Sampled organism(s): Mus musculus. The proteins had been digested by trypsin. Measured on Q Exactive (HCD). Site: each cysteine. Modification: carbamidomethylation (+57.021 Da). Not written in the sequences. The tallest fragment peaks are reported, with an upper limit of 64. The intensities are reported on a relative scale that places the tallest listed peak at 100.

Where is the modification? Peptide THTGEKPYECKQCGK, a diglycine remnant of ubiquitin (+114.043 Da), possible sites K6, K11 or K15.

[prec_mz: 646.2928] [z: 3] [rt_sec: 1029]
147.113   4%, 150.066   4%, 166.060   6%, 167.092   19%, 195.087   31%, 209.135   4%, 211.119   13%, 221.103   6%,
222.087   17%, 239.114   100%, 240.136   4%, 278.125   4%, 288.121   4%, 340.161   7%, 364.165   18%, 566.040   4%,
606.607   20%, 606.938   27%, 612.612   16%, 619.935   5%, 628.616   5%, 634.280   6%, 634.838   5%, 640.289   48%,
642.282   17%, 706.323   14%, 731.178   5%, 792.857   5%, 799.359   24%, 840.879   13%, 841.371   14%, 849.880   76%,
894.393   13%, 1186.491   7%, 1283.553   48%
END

It sits on K11: THTGEKPYECK(gg)QCGK. What is seen for y1 at 147.113 and y3 at 364.165 fits K11 and does not fit K15. Take y9++ at 642.282, y6 at 894.393 and y9 at 1283.553: this evidence fits K11 and not K6.

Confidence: 98%
Ions assigned:
  147.113 y1
  211.119 a2
  221.103 b2-H2O
  239.114 b2
  288.121 int(TGE)
  340.161 b3
  364.165 y3
  612.612 y14+++
  640.289 precursor-H2O+++
  642.282 y9++
  706.323 y10++
  799.359 y12++
  840.879 y13-H2O++
  841.371 y13-NH3++
  849.880 y13++
  894.393 y6
  1186.491 y8
  1283.553 y9